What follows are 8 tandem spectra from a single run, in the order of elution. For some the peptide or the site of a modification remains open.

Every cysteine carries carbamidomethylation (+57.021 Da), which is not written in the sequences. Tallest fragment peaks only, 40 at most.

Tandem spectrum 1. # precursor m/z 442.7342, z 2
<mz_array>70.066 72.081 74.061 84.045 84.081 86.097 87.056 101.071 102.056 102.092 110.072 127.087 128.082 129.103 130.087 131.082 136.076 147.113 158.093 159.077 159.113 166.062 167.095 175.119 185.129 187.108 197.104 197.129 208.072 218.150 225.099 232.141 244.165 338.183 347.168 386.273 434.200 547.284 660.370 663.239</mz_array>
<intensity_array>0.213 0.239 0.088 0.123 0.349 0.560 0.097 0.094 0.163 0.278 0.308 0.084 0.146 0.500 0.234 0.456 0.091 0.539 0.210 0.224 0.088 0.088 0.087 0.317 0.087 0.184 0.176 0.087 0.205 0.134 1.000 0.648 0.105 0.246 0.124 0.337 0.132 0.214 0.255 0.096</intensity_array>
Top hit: SHLISN(+0.98)GR
Confidence in the match: 99%
PTMs: deamidation on N6; Cleavages seen: 6 of 7
Fragment assignments: 175.119 y1, 232.141 y2, 347.168 y3, 434.200 y4, 547.284 y5, 660.370 y6, 225.099 b2, 338.183 b3, 158.093 y1-NH3, 197.104 a2, 86.097 imm. L/I, 110.072 imm. H

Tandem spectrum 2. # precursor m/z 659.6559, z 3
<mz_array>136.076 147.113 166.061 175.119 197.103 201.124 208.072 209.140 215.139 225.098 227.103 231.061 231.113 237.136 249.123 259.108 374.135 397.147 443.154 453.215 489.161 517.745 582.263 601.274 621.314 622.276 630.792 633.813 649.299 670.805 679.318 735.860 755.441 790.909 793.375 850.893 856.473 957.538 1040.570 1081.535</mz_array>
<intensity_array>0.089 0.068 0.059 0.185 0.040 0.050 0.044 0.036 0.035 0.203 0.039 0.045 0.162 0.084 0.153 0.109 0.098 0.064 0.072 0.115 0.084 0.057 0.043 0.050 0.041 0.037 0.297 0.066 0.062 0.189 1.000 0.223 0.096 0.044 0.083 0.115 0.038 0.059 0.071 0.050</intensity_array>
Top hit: SHGDPELHM(+15.99)TTPQIIER
Confidence in the match: 85%
Lower-ranked matches: none of these (15%)
PTMs: oxidation on M9; Cleavages seen: 6 of 16
Fragment assignments: 175.119 y1, 755.441 y6, 957.538 y8, 621.314 y10 2+, 790.909 y13 2+, 225.098 b2, 397.147 b4, 1040.570 y9-CH4SO, 197.103 a2

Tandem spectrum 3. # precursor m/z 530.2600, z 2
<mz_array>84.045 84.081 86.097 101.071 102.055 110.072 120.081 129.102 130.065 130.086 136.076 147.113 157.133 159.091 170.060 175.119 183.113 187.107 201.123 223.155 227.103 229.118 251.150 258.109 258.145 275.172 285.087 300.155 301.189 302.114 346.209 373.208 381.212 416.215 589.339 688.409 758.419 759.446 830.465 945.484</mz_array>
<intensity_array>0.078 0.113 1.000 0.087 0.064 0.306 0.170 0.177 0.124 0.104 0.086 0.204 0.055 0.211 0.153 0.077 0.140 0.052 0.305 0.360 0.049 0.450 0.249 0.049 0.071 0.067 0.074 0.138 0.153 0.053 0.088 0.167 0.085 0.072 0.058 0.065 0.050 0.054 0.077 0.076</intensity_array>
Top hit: WDLTQN(+0.98)GPK
Confidence in the match: 75%
Lower-ranked matches: none of these (25%)
Fragment assignments: 147.113 y1, 301.189 y3, 416.215 y4, 758.419 y7, 302.114 b2, 129.102 y1-H2O, 130.086 y1-NH3, 84.045 imm. Q-NH3, 84.081 imm. K-NH3, 86.097 imm. L/I, 101.071 imm. Q, 159.091 imm. W

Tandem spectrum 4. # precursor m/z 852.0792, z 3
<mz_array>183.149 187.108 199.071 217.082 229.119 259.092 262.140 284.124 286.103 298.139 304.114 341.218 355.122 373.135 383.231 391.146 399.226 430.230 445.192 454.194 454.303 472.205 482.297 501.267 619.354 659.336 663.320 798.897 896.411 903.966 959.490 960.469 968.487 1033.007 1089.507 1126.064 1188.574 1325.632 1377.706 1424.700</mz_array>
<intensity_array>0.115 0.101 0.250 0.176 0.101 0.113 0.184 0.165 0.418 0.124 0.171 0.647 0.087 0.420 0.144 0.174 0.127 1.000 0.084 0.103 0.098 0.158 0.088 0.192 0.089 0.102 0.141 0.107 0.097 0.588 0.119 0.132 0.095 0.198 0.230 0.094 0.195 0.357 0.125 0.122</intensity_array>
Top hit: SSESVEEPITAVHVEATESAAPADK
Confidence in the match: 99%
PTMs: none; Cleavages seen: 15 of 24
Fragment assignments: 262.140 y2, 430.230 y4, 501.267 y5, 659.336 y7, 960.469 y10, 1089.507 y11, 1188.574 y12, 1325.632 y13, 663.320 y13 2+, 1424.700 y14, 798.897 y16 2+, 903.966 y18 2+, 968.487 y19 2+, 1033.007 y20 2+, 1126.064 y22 2+, 304.114 b3, 391.146 b4, 959.490 y19-H2O 2+, 286.103 b3-H2O, 373.135 b4-H2O, 472.205 b5-H2O, 187.108 int SV, 199.071 int SE-H2O, 217.082 int SE, 229.119 int VE, 259.092 int EE, 284.124 int PAD, 383.231 int PITA, 445.192 int ESVE, 482.297 int PITAV, 619.354 int PITAVH

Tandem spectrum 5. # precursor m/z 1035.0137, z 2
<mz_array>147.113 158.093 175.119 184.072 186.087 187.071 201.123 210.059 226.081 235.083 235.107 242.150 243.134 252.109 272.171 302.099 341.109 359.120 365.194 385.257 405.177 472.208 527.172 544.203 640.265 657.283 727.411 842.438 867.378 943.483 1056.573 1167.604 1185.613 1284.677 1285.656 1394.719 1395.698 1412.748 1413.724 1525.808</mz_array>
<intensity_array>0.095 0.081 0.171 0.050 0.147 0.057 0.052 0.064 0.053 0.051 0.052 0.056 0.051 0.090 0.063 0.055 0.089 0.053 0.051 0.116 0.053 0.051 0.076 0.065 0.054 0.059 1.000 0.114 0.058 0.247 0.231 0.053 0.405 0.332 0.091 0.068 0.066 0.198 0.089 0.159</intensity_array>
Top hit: NAGN(+0.98)GELQVEITDPTGSPLR
Confidence in the match: 95%
PTMs: deamidation on N4; Cleavages seen: 11 of 19
Fragment assignments: 175.119 y1, 385.257 y3, 727.411 y7, 842.438 y8, 943.483 y9, 1056.573 y10, 1185.613 y11, 1284.677 y12, 1412.748 y13, 1525.808 y14, 186.087 b2, 544.203 b6, 657.283 b7, 1167.604 y11-H2O, 1394.719 y13-H2O, 1395.698 y13-NH3, 226.081 b3-NH3, 341.109 b4-NH3, 527.172 b6-NH3, 640.265 b7-NH3, 867.378 b9-NH3, 158.093 a2, 187.071 int GE, 242.150 int LQ, 243.134 int EL, 302.099 int N(+0.98)GE, 359.120 int GN(+0.98)GE

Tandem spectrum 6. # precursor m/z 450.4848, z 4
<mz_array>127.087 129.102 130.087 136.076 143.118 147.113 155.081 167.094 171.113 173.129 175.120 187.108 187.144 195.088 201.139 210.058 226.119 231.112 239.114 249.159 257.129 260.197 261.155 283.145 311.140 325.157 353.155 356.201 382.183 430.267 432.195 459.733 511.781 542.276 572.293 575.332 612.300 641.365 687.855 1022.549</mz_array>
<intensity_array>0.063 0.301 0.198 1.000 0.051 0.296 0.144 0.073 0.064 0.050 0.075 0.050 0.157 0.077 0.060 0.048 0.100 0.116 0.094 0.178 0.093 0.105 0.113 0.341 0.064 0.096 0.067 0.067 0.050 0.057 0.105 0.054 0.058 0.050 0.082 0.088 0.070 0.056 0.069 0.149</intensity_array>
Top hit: FYLGTGHPFHAFYLK isolated at M+1
Confidence in the match: 90%
PTMs: none; Cleavages seen: 6 of 14
Fragment assignments: 147.113 y1, 260.197 y2, 641.365 y5, 1022.549 y8, 511.781 y8 2+, 687.855 y12 2+, 311.140 b2, 129.102 y1-H2O, 130.087 y1-NH3, 283.145 a2, 143.118 int LG-CO, 167.094 int GH-CO, 171.113 int LG, 195.088 int GH, 353.155 int GTGH, 136.076 imm. Y

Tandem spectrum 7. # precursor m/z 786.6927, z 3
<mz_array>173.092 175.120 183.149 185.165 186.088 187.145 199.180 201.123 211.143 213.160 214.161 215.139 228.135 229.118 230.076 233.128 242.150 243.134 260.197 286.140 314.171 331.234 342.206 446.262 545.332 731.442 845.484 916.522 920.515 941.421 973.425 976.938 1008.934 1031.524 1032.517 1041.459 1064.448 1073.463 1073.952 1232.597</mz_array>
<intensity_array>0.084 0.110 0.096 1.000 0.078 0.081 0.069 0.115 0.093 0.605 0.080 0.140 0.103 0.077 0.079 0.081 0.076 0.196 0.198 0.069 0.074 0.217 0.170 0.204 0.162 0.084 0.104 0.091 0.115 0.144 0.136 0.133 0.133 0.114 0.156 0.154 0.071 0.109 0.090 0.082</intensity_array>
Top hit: VLEAGGLDCDM(+15.99)ENANSVVDALK, carrying a sodium ion in place of a proton (+21.982 Da) at an undetermined site
Confidence in the match: 40%
Lower-ranked matches: none of these (60%)
Fragment assignments: 260.197 y2, 331.234 y3, 446.262 y4, 545.332 y5, 731.442 y7, 845.484 y8, 916.522 y9, 973.425 y18 2+, 1008.934 y19 2+, 1073.463 y20 2+, 213.160 b2, 342.206 b3, 941.421 y18-CH4SO 2+, 976.938 y19-CH4SO 2+, 1041.459 y20-CH4SO 2+, 1064.448 y20-H2O 2+, 185.165 a2, 186.088 int NA, 201.123 int LD-CO, 215.139 int LE-CO, 228.135 int GGL, 229.118 int LD, 243.134 int LE, 286.140 int GLD, 314.171 int LEA, 214.161 b2 M+1

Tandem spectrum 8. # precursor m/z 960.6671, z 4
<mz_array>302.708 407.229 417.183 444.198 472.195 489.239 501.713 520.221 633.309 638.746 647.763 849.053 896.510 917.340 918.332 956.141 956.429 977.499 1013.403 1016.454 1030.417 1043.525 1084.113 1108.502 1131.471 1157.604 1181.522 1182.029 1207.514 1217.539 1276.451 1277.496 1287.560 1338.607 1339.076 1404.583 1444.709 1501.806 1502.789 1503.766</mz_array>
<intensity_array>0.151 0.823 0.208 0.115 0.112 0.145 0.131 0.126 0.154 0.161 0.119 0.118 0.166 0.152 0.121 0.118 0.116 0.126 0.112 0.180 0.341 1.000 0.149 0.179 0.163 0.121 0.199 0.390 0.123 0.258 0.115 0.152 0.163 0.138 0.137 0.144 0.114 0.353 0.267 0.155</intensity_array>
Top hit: YGNHGCNGGLMDQAFEYIRDN(+0.98)HGVDTEESYPYK isolated at M+2
Confidence in the match: 75%
Lower-ranked matches: YGNHGCNGGLMDQAFEYIRDNHGVDTEESYPYK isolated at M+3 (15%)
Deamidation and a 13C precursor both add about 1 Da.
Fragment assignments (top candidate): 407.229 y3, 1016.454 y8, 1131.471 y9, 1287.560 y11, 1108.502 y18 2+, 1182.029 y19 2+, 1217.539 y20 2+, 1339.076 y22 2+, 1404.583 y23 2+, 472.195 b4, 917.340 b9, 1030.417 b10, 638.746 b12 2+, 1207.514 b21 2+, 1013.403 b10-NH3, 444.198 a4, 417.183 int GLMD

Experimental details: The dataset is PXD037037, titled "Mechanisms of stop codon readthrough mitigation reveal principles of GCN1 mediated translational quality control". Species listed for the study: Caenorhabditis elegans and Homo sapiens. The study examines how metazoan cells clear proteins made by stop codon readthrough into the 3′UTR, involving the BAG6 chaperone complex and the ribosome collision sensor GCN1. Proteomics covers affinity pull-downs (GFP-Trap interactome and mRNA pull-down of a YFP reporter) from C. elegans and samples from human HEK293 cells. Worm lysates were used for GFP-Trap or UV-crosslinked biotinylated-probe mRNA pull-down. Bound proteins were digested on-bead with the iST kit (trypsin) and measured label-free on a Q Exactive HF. The proteins were cleaved with trypsin. Instrument: Q Exactive HF, HCD.